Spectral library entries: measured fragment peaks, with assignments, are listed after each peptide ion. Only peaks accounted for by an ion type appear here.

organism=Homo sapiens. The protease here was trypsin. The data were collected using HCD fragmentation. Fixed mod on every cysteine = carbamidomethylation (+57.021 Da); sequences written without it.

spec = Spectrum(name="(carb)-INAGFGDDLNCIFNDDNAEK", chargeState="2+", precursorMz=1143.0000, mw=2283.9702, mz_array=[102.056,120.081,129.102,147.113,157.098,186.087,201.123,228.134,229.118,243.108,258.145,271.140,342.177,347.192,377.145,399.200,461.235,691.289,805.333,935.380,952.403,1065.483,1225.522,1339.551,1739.705], intensity_array=[97,1000,509,382,125,207,156,113,154,177,138,703,332,138,110,601,190,205,645,104,772,160,314,446,143], label=["imm. E","imm. F","a1+","y1+","b1+","NA internal","DL-CO internal","LN internal","DL internal","NAG internal","y2-H2O+","b2+","b3+","y3+","FND internal","b4+","y4+","y6+","y7+","y8-NH3+","y8+","y9+","y10+","y11+","y15+"])
ID confidence: 0.99

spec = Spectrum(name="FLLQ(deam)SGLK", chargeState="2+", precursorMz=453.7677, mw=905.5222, mz_array=[120.081,129.102,130.086,147.112,215.138,233.164,243.133,258.144,260.196,261.159,317.217,371.228,387.186,404.249,515.281,533.292,628.364,646.375,759.459], intensity_array=[647,30,17,42,12,639,27,19,25,167,44,12,44,217,42,177,18,1000,232], label=["imm. F","y1-H2O+","y1-NH3+","y1+","LQ(deam)-CO internal","a2+","LQ(deam) internal","y5-H2O++","y2+","b2+","y3+","y7-H2O++","LQ(deam)SG internal","y4+","y5-H2O+","y5+","y6-H2O+","y6+","y7+"])
ID confidence: 0.99

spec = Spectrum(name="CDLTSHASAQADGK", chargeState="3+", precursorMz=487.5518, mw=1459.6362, mz_array=[110.071,129.102,130.086,133.043,147.113,186.123,197.103,200.103,201.123,204.134,209.103,225.098,229.119,248.070,276.065,296.134,319.161,326.146,389.149,390.198,397.181,442.713,501.229,518.256,536.753,559.216,572.264,589.296,593.297,650.809,676.325,747.362], intensity_array=[575,1000,193,378,233,216,74,64,141,684,209,174,76,100,413,87,194,80,76,201,66,249,75,82,184,68,66,112,73,78,323,345], label=["imm. H","y1-H2O+","y1-NH3+","a1+","y1+","y2-H2O+","SH-CO internal","AQ internal","DL-CO internal","y2+","HA internal","SH internal","DL internal","a2+","b2+","SHA internal","y3+","TSH internal","b3+","y4+","TSHA internal","y9++","y5-NH3+","y5+","y11++","b5-H2O+","y6-NH3+","y6+","y12++","y13++","y7+","y8+"])
ID confidence: 0.99

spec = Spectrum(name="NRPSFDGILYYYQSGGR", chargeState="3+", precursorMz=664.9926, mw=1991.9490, mz_array=[112.087,120.081,136.076,143.119,158.093,171.114,175.120,185.093,215.115,232.141,243.625,249.161,254.126,271.153,277.156,289.163,292.131,299.140,327.135,359.168,376.195,447.189,486.245,487.229,504.257,602.307,649.306,650.290,667.318,717.334,774.355,813.362,830.383,859.445,870.421,887.441,993.447,1000.526,1106.527,1135.597,1163.592], intensity_array=[12,89,971,18,30,17,84,12,12,25,13,177,90,94,69,151,61,373,145,21,408,56,88,142,359,18,25,21,1000,254,620,30,675,229,19,646,481,418,126,54,152], label=["imm. R-NH3","imm. F","imm. Y","GI-CO internal","y1-NH3+","GI internal","y1+","PS internal","y2-NH3+","y2+","y5-H2O++","LY-CO internal","b2-NH3+","b2+","LY internal","y3+","YQ internal","YY-CO internal","YY internal","b6++","y4+","PSFD internal","y5-H2O+","y5-NH3+","y5+","b5+","y6-H2O+","y6-NH3+","y6+","b6+","b7+","y7-NH3+","y7+","a8+","b8-NH3+","b8+","y8+","b9+","y9+","a10+","b10+"])
ID confidence: 0.99

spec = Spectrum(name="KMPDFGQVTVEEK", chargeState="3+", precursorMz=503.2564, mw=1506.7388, mz_array=[120.081,129.103,130.087,147.113,173.129,183.113,186.087,201.124,213.088,229.119,258.145,259.093,260.143,276.156,303.162,312.156,329.656,330.166,333.158,338.661,344.129,352.696,358.163,360.156,387.189,402.692,405.199,407.720,417.180,448.182,459.209,472.224,545.236,602.268,605.316,619.292,644.307,659.288,676.318,686.372,704.385,786.363,787.348,804.372,815.417,872.436,889.467,903.441], intensity_array=[395,431,48,106,171,67,90,144,166,50,168,55,155,288,58,38,43,76,37,94,39,21,41,161,378,20,274,68,106,20,53,375,229,49,1000,99,38,54,116,39,577,36,101,390,89,85,44,44], label=["imm. F","y1-H2O+","y1-NH3+","y1+","VT-CO internal","VT-H2O internal","GQ internal","VT internal","PD internal","VE internal","y2-H2O+","EE internal","b2+","y2+","y5++","TVE-H2O internal","b6-H2O++","TVE internal","FGQ internal","b6++","MPD internal","y6++","VEE internal","PDF internal","y3-H2O+","b7++","y3+","y7-H2O++","PDFG internal","DFGQ internal","TVEE internal","b4+","PDFGQ internal","b5-NH3+","y5+","b5+","PDFGQV internal","b6-NH3+","b6+","y6-H2O+","y6+","b7-H2O+","b7-NH3+","b7+","y7-NH3+","y8-NH3+","y8+","b8+"])
ID confidence: 0.99

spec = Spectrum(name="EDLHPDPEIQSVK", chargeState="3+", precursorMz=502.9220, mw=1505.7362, mz_array=[110.072,129.103,130.087,147.114,199.108,213.088,227.067,227.103,242.151,246.183,251.151,287.683,297.156,311.173,315.167,329.183,333.215,345.149,350.147,366.180,391.725,400.730,439.182,443.263,444.247,461.274,477.211,495.224,574.358,685.392,689.291,703.402,707.299,786.344,800.454,915.387,933.397,1012.537,1028.470], intensity_array=[184,99,93,208,48,128,40,144,60,64,122,52,45,40,46,50,261,52,74,40,84,135,35,207,297,356,474,38,525,183,1000,109,43,171,185,454,50,65,40], label=["imm. H","y1-H2O+","y1-NH3+","y1+","PE-CO internal","PD internal","b2-H2O+","PE internal","IQ internal","y2+","LH internal","y5++","QSV-H2O internal","IQS-H2O internal","QSV internal","IQS internal","y3+","b6-H2O++","HPD internal","DLH internal","y7-H2O++","y7++","PDPE internal","y4-H2O+","y4-NH3+","y4+","b4-H2O+","b4+","y5+","y6-H2O+","b6-H2O+","y6+","b6+","b7-H2O+","y7+","b8-H2O+","b8+","y9+","b9-H2O+"])
ID confidence: 0.99